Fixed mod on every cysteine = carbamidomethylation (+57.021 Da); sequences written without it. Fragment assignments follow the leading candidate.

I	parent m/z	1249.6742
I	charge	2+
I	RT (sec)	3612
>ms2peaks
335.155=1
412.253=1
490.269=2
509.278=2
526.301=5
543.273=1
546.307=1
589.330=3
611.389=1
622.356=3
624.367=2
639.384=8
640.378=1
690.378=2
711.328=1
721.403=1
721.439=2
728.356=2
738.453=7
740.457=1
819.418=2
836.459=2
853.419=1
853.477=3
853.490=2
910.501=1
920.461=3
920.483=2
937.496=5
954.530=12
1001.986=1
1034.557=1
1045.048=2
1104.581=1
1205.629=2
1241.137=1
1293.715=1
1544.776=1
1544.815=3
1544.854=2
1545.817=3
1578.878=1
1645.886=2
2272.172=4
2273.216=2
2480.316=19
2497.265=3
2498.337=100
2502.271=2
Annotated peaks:
  412.253 b4
  490.269 y5
  509.278 b5-NH3
  526.301 b5
  589.330 y6
  611.389 a6
  622.356 b6-NH3
  639.384 b6
  690.378 y7
  738.453 b7
  819.418 y8
  836.459 b8-NH3
  853.477 b8
  920.461 y9
  937.496 b9-NH3
  954.530 b9
  1034.557 b10-NH3
  1104.581 y11
  1205.629 y12
  1241.137 prec-NH3++
  1293.715 b12
  1544.815 y15
  1545.817 y15 isotope
  1578.878 b15
  1645.886 y16
  2272.172 y22
  2498.337 prec
Best hit: LINANIVDTPLETAITQ(deam)TVNGTAK, probability 99%
Modifications: deamidation on Q17; Chemical formula: C108H184N28O39; Bond coverage: 14 of 23; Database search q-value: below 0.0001; Taxon: Chryseobacterium nematophagum; Order not fixed by the main ion series: N3-A4, P10-E12, A14-I15, N20-K24

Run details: This one is from Chryseobacterium nematophagum. Sample details: material: culture supernatant (secreted proteins); genotype: wild type; time: overnight culture; extract: TCA precipitation. Digestion enzyme: trypsin. Acquisition instrument: timsTOF HT.